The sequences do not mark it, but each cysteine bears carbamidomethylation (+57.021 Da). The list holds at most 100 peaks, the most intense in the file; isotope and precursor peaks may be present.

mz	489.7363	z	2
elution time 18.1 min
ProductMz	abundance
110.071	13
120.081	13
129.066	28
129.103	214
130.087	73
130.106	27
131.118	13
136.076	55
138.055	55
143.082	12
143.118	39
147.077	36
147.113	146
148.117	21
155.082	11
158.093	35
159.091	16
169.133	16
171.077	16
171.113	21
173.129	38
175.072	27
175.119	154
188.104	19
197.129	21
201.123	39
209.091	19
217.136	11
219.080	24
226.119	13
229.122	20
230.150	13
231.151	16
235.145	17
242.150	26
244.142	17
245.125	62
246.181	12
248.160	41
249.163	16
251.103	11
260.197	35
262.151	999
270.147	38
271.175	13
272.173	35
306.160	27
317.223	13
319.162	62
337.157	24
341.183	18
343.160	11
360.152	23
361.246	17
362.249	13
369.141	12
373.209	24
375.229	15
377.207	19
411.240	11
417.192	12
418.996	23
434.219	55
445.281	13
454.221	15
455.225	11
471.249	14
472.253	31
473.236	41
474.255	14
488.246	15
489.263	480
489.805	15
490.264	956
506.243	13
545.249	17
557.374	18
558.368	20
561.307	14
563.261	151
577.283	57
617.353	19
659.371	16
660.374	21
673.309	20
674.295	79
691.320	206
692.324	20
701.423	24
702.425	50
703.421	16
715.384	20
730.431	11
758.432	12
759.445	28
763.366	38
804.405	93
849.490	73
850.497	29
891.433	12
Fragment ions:
691.320  y5+
175.119  y1+
563.261  y4+
804.405  y6+
674.295  y5-NH3+
434.219  y3+
270.147  b3-H2O+
147.077  a2+
158.093  y1-NH3+
306.160  y2+
175.072  b2+
337.157  y5-H2O++
692.324  y5+ M+1
545.249  y4-H2O+
417.192  y3-NH3+
891.433  y7+
Proposed peptides: {"SSLQEQMR": "99%"}
Chemical formula: C38H67N13O15S
Calculated monoisotopic mass: 977.4600 Da
Precursor mass error: -2.0 ppm
Bond coverage: 7 of 7
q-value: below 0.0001
Neutral mass: 977.458 Da

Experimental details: Organism of origin: Moorella thermoacetica ATCC 39073. Experimental condition: strain: ATCC 39073. Proteins were subjected to digestion with trypsin. Recorded with HCD fragmentation (instrument: Orbitrap Fusion Lumos).